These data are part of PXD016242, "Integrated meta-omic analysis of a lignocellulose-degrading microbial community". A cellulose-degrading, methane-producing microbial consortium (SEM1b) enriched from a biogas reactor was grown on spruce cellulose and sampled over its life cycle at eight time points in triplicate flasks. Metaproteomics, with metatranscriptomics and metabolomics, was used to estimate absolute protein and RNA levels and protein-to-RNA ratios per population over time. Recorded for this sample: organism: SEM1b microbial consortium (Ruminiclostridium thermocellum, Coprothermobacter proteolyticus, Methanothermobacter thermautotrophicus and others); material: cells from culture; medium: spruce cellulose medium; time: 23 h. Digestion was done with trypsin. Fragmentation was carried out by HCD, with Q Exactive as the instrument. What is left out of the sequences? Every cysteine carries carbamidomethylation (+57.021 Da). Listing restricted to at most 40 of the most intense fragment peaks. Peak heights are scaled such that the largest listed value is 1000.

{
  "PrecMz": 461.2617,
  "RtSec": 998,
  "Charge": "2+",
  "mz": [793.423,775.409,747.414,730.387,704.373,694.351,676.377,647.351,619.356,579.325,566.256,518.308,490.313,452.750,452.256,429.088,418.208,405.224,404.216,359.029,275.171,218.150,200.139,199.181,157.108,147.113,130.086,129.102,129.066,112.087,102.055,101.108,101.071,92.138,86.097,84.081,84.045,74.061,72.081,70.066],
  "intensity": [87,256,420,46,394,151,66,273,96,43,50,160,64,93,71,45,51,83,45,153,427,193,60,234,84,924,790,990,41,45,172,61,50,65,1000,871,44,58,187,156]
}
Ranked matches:
#1 RFTLEGAK	99%
Calculated monoisotopic mass: 920.5080 Da
Error: +1.0 ppm
Order not shown by the fragments: R1-T3
Fragment matches: 74.061 [imm T], 84.045 [imm E-H2O], 84.081 [imm K-NH3], 86.097 [imm L/I], 101.071 [internal-GA-CO], 101.108 [imm K], 102.055 [imm E], 112.087 [imm R-NH3], 129.066 [internal-GA], 129.102 [y1-H2O], 130.086 [y1-NH3], 147.113 [y1], 200.139 [y2-H2O], 218.150 [y2], 275.171 [y3], 404.216 [y4], 405.224 [b3], 452.256 [parent-H2O++], 452.750 [parent-NH3++], 490.313 [a4], 518.308 [b4], 619.356 [a5], 647.351 [b5], 676.377 [a6], 704.373 [b6], 747.414 [a7], 775.409 [b7]